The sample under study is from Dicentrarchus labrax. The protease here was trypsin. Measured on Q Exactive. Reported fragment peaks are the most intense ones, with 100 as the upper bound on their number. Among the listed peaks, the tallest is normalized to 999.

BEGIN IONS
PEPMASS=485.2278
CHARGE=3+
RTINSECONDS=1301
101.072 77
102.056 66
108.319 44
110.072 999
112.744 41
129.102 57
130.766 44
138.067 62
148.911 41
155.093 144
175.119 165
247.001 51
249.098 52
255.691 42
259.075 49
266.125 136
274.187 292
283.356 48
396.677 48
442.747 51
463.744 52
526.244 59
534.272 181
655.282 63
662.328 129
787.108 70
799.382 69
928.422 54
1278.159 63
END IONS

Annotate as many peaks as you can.
175.119 (y1 +R) | 274.187 (y2 +V) | 534.272 (y4 +ME) | 662.328 (y5 +Q) | 799.382 (y6 +H) | 928.422 (y7 +E) | 266.125 (b2 +HQ) | 526.244 (b4 +M(+15.99)L) | 655.282 (b5 +E) | 396.677 (b6^2+ +H) | 249.098 (b2-NH3) | 101.072 (imm. Q) | 102.056 (imm. E) | 110.072 (imm. H)

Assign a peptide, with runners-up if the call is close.
HQM(+15.99)LEHQMEVR
Confidence: 0.99

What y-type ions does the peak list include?
y1, y2, y4, y5, y6 and y7.

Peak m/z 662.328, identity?
Ion y5 is the peak at m/z 662.328: the last 5 residues (QMEVR), charge 1+.

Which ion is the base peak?
m/z 110.072 is identified as imm. H, representing the immonium ion of histidine.

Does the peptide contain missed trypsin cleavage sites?
None present.